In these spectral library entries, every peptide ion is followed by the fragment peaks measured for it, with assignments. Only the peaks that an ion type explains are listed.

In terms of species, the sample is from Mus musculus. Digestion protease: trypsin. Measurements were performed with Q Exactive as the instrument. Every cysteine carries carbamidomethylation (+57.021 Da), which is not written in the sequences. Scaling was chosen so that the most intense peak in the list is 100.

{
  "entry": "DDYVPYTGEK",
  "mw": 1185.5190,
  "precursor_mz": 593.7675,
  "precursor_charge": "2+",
  "mz_values": [136.077, 231.062, 333.178, 394.128, 434.227, 694.346],
  "intensity_values": [100, 7, 5, 7, 7, 54],
  "ion": ["imm Y", "b2", "y3", "b3", "y4", "y6"]
}
Match confidence: confident, 99%